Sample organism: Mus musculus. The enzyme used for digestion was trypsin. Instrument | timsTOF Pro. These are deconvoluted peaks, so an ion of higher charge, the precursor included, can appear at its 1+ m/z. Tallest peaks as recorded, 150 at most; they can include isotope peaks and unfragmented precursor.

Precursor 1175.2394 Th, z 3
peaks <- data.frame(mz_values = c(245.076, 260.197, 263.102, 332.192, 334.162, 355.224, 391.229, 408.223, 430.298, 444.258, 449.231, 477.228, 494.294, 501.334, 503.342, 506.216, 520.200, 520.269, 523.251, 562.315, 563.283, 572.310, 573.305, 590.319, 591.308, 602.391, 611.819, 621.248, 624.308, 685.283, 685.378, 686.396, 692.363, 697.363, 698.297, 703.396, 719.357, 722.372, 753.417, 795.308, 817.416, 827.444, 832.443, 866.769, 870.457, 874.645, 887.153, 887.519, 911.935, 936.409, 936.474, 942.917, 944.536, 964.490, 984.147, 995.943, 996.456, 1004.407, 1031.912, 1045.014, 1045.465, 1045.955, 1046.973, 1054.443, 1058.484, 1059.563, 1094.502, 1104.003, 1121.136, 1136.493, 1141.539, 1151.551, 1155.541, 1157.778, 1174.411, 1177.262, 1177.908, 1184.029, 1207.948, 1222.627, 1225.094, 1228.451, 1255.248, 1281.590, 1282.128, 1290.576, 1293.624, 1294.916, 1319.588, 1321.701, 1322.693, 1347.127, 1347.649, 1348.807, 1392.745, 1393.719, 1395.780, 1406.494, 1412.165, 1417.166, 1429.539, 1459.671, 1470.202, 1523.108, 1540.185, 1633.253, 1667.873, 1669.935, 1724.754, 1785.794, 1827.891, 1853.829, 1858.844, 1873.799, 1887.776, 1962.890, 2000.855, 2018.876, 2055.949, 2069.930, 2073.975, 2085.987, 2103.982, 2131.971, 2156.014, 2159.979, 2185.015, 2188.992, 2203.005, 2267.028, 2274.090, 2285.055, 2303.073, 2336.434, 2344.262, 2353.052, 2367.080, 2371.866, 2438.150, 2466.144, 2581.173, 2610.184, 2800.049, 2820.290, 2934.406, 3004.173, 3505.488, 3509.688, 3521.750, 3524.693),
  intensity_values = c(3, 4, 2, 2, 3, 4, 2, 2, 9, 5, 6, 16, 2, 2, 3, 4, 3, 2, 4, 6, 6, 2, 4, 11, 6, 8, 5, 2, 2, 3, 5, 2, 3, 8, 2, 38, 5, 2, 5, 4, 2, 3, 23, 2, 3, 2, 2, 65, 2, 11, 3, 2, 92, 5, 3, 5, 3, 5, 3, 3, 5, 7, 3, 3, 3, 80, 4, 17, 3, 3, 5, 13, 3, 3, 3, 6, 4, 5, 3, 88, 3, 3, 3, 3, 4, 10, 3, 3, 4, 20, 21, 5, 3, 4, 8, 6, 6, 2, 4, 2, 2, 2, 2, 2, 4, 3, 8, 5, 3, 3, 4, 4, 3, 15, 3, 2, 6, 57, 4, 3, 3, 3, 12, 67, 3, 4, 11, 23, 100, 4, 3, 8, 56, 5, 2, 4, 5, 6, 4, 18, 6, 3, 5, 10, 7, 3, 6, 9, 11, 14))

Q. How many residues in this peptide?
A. The peptide is 31 residues long.

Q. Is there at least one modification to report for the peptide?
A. Yes. Modification entry: carbamidomethylation on C12.

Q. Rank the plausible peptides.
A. FTDLLLEMDENC(+57.02)KFDFIAVYDGPSTTAGLLK 99%

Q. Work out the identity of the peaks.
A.
internal DE 245.076
y2 260.197
internal FD 263.102
y4 430.298
y9++ 444.258
b4 477.228
y5 501.334
internal FDFI 523.251
b5-H2O 572.310
b5 590.319
y6 602.391
y12++ 611.819
b6-H2O 685.378
y7-NH3 686.396
b6 703.396
y15++ 753.417
b7 832.443
y9 887.519
b15++ 936.409
y10 944.536
y11 1059.563
b19++ 1151.551
y12 1222.627
b21-H2O++ 1281.590
b21++ 1290.576
y13 1321.701
y13 isotope 1322.693
y14 1392.745
b15-H2O 1853.829
b16-H2O 2000.855
b16 2018.876
a17 2103.982
b17 2131.971
b18-H2O 2185.015
b18 2203.005
b19-NH3 2285.055
y26 2934.406

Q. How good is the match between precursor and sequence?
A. Since the calculated m/z is 1175.2386, the error works out to +0.7 ppm.